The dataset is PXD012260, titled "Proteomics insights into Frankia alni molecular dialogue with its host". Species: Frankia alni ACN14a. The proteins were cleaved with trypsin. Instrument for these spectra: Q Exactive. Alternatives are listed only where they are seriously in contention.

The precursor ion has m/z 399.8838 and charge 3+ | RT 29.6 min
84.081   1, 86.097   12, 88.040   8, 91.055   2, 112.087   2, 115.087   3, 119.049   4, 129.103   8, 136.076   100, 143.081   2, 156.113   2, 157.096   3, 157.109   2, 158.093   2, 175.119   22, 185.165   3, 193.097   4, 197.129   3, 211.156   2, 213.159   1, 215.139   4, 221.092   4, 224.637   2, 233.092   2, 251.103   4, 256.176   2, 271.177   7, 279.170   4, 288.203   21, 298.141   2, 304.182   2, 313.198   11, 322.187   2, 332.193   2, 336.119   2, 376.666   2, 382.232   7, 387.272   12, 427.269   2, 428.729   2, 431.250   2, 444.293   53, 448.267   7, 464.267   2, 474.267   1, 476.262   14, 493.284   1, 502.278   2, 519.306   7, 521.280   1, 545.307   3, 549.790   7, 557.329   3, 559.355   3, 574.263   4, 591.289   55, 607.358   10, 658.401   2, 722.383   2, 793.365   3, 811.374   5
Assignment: RVGYDYGVIR, very strong
Modified residues: none | Calculated monoisotopic mass: 1196.6302 Da | Precursor mass error: -0.5 ppm | Bonds covered: 8 of 9
Matched peaks: 175.119: y1 +R; 288.203: y2 +I; 387.272: y3 +V; 444.293: y4 +G; 607.358: y5 +Y; 304.182: y5^2; 722.383: y6 +D; 256.176: b2 +RV; 313.198: b3 +G; 476.262: b4 +Y; 591.289: b5 +D; 811.374: b7 +YG; 157.109: y1-H2O; 158.093: y1-NH3; 271.177: y2-NH3; 427.269: y4-NH3; 574.263: b5-NH3; 793.365: b7-H2O; 448.267: a4; 129.103: internal VG-CO; 157.096: internal VG; 185.165: internal VI-CO; 193.097: internal GY-CO; 213.159: internal VI; 221.092: internal GY; 336.119: internal GYD; 86.097: immonium L/I; 88.040: immonium D; 112.087: immonium R-NH3; 136.076: immonium Y